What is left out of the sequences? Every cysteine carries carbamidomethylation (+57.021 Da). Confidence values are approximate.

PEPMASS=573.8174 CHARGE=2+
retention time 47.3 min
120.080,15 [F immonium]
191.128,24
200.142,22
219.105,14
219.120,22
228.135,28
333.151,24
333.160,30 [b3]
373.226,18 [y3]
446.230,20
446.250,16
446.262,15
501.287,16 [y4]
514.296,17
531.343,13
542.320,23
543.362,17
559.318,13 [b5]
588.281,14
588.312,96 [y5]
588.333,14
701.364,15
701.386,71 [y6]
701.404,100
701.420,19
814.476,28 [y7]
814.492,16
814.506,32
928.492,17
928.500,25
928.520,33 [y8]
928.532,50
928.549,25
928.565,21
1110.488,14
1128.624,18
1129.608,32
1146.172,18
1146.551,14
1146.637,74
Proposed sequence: AFNLLSQTPR
Confidence: almost certain, 99%
Formula: C51H83N15O15 | Calculated monoisotopic mass: 1145.6193 Da | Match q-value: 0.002 | Observed mass: 1145.620 Da | Stretches of unproven order: A1-F2, T8-R10

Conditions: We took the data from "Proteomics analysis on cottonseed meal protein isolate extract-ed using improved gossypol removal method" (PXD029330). The sample comes from Gossypium hirsutum. The study developed an alkaline extraction with an acidified ethanol gossypol-removal step to make a cottonseed meal protein isolate fit for human food. Label-free shotgun proteomics compared the isolate before and after gossypol removal, with three biological replicates each. Digestibility fractions from an in vitro pepsin and trypsin/chymotrypsin assay were also profiled. The enzyme used for digestion was trypsin. The instrument in this experiment was TripleTOF 6600.